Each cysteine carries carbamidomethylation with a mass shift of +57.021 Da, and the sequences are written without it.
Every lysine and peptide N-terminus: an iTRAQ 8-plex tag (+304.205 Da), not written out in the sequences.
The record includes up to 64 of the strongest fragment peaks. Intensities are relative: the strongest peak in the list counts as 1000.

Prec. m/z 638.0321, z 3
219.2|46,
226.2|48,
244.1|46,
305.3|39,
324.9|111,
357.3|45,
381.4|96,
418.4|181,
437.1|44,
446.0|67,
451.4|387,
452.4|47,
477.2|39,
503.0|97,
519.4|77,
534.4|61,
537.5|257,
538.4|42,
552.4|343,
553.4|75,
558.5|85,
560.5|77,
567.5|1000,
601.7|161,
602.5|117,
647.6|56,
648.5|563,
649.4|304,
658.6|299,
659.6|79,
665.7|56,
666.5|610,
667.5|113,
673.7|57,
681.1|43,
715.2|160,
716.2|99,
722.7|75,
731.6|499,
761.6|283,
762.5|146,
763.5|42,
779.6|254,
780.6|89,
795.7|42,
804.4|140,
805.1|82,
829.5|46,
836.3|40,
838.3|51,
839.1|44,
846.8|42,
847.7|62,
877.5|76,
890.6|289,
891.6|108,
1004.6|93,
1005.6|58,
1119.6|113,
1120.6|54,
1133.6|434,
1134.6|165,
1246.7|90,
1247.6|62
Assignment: LTELENELNTK
Confidence in the match: almost certain, 99%
Competing matches: none found
Mods: only the fixed ones
Formula: C69[13C]14H142N20[15N]2O28
Mass error: -1.5 ppm
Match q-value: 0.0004
Neutral mass: 1911.074 Da
Interpreted peaks: {"567.5": "b7(2+)", "666.5": "y3", "648.5": "b3", "731.6": "b10(2+)", "1133.6": "b7", "451.4": "y1", "552.4": "y2", "649.4": "b3 M+1", "890.6": "b5", "761.6": "b4", "779.6": "y4", "418.4": "b1", "1134.6": "b7 M+1", "667.5": "y3 M+1", "324.9": "b3(2+) or y3-18(2+)", "891.6": "b5 M+1", "503.0": "b6(2+) or y6-18(2+)", "381.4": "b4(2+) or y4-18(2+)", "1004.6": "b6", "1246.7": "b8", "780.6": "y4 M+1", "558.5": "b7-18(2+)", "519.4": "b2", "553.4": "y2 M+1", "1247.6": "b8 M+1", "534.4": "y2-18", "452.4": "y1 M+1", "681.1": "b9(2+)"}

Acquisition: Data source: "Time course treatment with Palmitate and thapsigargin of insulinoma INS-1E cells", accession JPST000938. The specimen is from Rattus rattus. The sample: material: INS-1E insulinoma cells; strain: INS-1E. Protein digestion was performed with trypsin. Fragment spectra were generated by CID and measured on LTQ Orbitrap Velos. The fragment scans are low resolution (about ±0.5 m/z).